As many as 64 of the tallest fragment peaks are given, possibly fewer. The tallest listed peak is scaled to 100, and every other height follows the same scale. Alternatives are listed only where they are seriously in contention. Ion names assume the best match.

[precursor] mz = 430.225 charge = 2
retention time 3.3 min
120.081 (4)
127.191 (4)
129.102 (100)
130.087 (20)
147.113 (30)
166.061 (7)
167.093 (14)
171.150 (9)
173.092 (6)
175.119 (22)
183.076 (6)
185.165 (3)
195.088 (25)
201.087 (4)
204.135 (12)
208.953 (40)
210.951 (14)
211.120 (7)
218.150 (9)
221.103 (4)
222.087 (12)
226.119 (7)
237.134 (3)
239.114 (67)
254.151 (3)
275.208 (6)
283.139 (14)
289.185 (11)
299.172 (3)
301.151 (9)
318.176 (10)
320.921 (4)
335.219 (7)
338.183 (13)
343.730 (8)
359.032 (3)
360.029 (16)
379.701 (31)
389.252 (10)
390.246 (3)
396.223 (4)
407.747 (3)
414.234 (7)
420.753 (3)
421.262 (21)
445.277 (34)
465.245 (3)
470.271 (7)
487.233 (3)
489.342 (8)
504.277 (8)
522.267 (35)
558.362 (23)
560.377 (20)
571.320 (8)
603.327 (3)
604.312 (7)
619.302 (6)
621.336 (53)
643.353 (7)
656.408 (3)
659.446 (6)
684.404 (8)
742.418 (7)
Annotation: 147.113 (y1+), 204.135 (y2+), 318.176 (y3+), 465.245 (y4+), 522.267 (y5+), 621.336 (y6+), 379.701 (y7++), 239.114 (b2+), 338.183 (b3+), 129.102 (y1-H2O+), 130.087 (y1-NH3+), 301.151 (y3-NH3+), 604.312 (y6-NH3+), 221.103 (b2-H2O+), 211.120 (a2+), 120.081 (immonium F)
Putative peptide: THVGFNGK (99%)
Monoisotopic mass: 858.4348 Da | Explained intensity: 47% | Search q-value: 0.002 | Protein match: L-dopachrome isomerase (2, A0A2B4RMW6) | Protein positions: 103-110 | Order not fixed by the main ion series: none

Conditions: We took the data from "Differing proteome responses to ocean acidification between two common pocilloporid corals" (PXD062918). The sample was obtained from Stylophora pistillata. Conditions of this sample: material: whole body tissue; treatment: seawater pCO2 ~480 ppm (control); time: 62 days; medium: seawater at 28 C; method: Q Exactive HF, label-free. The peptides result from digestion with trypsin. Fragmentation mode: HCD.